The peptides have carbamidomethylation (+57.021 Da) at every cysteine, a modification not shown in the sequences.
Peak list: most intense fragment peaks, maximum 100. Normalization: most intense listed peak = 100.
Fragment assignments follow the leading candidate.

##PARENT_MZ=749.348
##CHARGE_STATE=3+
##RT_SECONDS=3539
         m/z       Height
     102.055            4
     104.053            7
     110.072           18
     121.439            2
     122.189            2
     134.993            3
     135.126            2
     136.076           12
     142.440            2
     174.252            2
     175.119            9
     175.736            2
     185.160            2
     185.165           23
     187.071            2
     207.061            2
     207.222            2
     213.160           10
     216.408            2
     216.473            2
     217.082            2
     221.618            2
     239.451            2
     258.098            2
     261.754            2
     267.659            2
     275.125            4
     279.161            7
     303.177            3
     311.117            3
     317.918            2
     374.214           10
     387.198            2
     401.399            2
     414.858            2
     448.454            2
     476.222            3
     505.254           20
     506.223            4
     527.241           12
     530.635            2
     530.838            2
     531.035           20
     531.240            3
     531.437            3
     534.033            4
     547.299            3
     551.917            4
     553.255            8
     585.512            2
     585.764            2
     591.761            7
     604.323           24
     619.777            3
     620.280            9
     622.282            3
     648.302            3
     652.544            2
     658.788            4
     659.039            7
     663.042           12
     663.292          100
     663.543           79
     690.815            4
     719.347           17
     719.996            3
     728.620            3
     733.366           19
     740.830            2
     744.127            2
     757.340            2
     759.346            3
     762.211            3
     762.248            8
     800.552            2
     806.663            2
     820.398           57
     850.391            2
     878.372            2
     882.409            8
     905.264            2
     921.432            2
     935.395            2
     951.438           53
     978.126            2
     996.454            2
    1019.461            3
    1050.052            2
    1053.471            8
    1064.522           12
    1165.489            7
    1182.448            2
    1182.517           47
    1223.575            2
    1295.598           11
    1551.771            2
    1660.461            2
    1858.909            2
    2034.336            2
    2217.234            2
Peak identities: y(1) +R 175.119, y(2) +Q 303.177, y(3) +A 374.214, y(4) +M 505.254, y(6) +EV 733.366, y(7) +S 820.398, y(8) +M 951.438, y(8)²⁺ 476.222, y(9) +I 1064.522, b(4) 547.299, b(5) +G 604.323, b(6) +D 719.347, b(7) +Y 882.409, b(8) +N 996.454, b(9) +G 1053.471, b(9)²⁺ 527.241, b(10) +E 1182.517, b(10)²⁺ 591.761, b(11) +I 1295.598, b(11)²⁺ 648.302, b(13)²⁺ +MS 757.340, b(10)-NH3 1165.489, GE internal 187.071, SE internal 217.082, imm E 102.055, imm M 104.053, imm Y 136.076
Peptide: RYNLGDYNGEIMSEVMAQR (very high)
Modified residues: none
Share of listed intensity explained: 45%
Backbone bonds with an ion: 14 of 18
Protein match: Enhancer of polycomb homolog 1 (EPC1, Q9H2F5)
Protein's organism: Homo sapiens
Residues the ladder does not order: R1-L4, E14-V15

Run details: Sample source (organism): Homo sapiens. Sample conditions: strain: U2OS; material: cells; extract: SUMO-modified peptides enriched; method: Q Exactive HF, fractionated; fraction: fraction 4. Digestion enzyme: trypsin. The peptide ions were fragmented by HCD.